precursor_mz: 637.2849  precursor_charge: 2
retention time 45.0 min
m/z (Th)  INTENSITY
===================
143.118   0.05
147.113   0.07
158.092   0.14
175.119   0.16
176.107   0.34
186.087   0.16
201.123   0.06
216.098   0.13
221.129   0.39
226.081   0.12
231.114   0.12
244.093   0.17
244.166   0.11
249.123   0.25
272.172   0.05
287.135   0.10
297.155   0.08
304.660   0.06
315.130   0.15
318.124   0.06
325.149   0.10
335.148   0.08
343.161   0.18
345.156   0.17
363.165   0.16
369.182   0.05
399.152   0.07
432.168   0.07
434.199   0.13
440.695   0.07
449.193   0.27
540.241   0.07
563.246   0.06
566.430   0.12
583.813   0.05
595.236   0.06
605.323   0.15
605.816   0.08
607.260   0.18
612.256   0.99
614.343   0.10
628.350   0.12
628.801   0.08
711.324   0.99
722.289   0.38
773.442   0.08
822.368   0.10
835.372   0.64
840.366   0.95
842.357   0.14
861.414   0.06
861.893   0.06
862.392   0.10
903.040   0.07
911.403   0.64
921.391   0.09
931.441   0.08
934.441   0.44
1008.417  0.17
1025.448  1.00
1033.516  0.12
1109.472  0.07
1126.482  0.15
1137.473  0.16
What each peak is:
y1 +R 175.119
y2 +C[Carbamidomethyl] 335.148
y3 +N 449.193
y4 +Y 612.256
y5 +V 711.324
y6 +E 840.366
y7 +A 911.403
y8 +N 1025.448
b2 +FT 249.123
b3 +N 363.165
b4 +A 434.199
b5 +E 563.246
y1-NH3 158.092
y2-NH3 318.124
y3-NH3 432.168
y8-NH3 1008.417
y9-NH3 1109.472
b2-H2O 231.114
b3-H2O 345.156
a2 221.129
int(NA) 186.087
int(TN) 216.098
int(TNA) 287.135
int(NAE) 315.130
Top candidate: FTNAEVYNC[Carbamidomethyl]R
ID confidence: very strong, 99%
Modifications: carbamidomethylation on C9 | Molecular formula: C54H80N16O18S | Theoretical neutral mass: 1272.5557 Da | Precursor mass error: -0.4 ppm | Explained intensity: 58% | Source protein: Tyrosine-protein kinase BAZ1B (BAZ1B, Q9UIG0) | Residues: 1412-1421 | Protein's organism: Homo sapiens

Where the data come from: The specimen is from Homo sapiens. Experimental condition: strain: NB4; material: cells; medium: RPMI-1640; method: label-free nanoLC-MS/MS, Q Exactive, Top10 HCD. For these spectra the fragmentation method was HCD.